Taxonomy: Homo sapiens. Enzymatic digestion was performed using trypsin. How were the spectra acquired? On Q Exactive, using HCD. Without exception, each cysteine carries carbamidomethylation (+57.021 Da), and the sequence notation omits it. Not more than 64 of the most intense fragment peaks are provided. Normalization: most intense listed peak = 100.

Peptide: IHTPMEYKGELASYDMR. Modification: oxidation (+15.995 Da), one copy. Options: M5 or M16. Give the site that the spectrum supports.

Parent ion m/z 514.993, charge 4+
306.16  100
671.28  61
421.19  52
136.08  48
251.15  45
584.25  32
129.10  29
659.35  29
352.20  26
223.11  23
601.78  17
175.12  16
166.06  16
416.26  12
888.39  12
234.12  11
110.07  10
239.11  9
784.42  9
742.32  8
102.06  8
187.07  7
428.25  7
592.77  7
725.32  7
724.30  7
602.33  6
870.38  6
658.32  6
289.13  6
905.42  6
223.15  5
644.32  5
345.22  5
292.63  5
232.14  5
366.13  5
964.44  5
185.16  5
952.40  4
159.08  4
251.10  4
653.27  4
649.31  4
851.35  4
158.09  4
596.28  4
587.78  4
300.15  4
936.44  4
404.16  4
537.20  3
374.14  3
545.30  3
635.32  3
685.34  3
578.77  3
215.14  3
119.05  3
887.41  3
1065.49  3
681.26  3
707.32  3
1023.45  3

Site assignment: M5 (IHTPM[Oxidation]EYKGELASYDMR). The observation of y2 at 306.16, y3 at 421.19 and y5 at 671.28 is consistent with M5 and inconsistent with M16.

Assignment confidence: 0.99
Labelled peaks: imm. E at 102.06, imm. H at 110.07, imm. Y at 136.08, y1-NH3 at 158.09, AS internal at 159.08, y1 at 175.12, GE internal at 187.07, SY-CO internal at 223.11, a2 at 223.15, HT internal at 239.11, SY internal at 251.10, b2 at 251.15, y2-NH3 at 289.13, y4++ at 292.63, GEL internal at 300.15, y2 at 306.16, b3 at 352.20, SYD internal at 366.13, PM[Oxidation]E internal at 374.14, y3-NH3 at 404.16, y3 at 421.19, KGEL internal at 428.25, PM[Oxidation]EY internal at 537.20, y4 at 584.25, b10-H2O++ at 592.77, b5 at 596.28, b10++ at 601.78, b11-H2O++ at 649.31, y5-H2O at 653.27, b11++ at 658.32, y5 at 671.28, b6-H2O at 707.32, y6-H2O at 724.30, b6 at 725.32, y6 at 742.32, b7-H2O at 870.38, b7 at 888.39, y9-H2O at 1023.45